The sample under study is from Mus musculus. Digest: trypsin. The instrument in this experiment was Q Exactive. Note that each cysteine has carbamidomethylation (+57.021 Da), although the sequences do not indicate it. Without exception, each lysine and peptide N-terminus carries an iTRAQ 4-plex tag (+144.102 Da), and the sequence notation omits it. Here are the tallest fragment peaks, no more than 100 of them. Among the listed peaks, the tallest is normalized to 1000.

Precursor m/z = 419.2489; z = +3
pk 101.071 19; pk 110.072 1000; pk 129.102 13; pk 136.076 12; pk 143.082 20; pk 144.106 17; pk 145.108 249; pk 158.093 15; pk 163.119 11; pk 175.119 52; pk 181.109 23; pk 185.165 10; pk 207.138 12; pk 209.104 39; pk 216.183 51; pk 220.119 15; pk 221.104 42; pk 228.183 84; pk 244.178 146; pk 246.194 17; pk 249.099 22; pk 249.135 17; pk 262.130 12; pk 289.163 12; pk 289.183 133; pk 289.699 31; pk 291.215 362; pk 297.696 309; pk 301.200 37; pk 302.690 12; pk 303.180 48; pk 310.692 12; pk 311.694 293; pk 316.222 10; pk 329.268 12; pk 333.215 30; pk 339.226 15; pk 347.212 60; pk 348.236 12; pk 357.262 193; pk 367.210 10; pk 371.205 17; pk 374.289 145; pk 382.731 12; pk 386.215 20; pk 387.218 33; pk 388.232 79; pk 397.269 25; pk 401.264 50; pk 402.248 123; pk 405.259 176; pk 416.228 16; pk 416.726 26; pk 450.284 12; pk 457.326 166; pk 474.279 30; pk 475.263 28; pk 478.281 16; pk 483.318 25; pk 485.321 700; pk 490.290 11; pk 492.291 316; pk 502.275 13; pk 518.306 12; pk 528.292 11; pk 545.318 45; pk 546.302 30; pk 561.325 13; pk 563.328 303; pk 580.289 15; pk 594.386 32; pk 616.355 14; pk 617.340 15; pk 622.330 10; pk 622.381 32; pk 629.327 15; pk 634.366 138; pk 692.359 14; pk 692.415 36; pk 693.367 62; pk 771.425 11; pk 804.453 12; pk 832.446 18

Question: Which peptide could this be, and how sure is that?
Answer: VLQHAASNK, 99%

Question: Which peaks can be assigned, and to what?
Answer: 291.215 is y1, 405.259 is y2, 492.291 is y3, 563.328 is y4, 634.366 is y5, 771.425 is y6, 386.215 is y6^2, 244.178 is b1, 357.262 is b2, 485.321 is b3, 622.381 is b4, 311.694 is b4^2, 347.212 is b5^2, 382.731 is b6^2, 388.232 is y2-NH3, 474.279 is y3-H2O, 475.263 is y3-NH3, 545.318 is y4-H2O, 546.302 is y4-NH3, 616.355 is y5-H2O, 617.340 is y5-NH3, 302.690 is b4-H2O^2, 303.180 is b4-NH3^2, 216.183 is a1, 329.268 is a2, 457.326 is a3, 594.386 is a4, 143.082 is internal AA, 181.109 is internal HA-CO, 209.104 is internal HA, 101.071 is immonium Q, 110.072 is immonium H, 145.108 is whole tag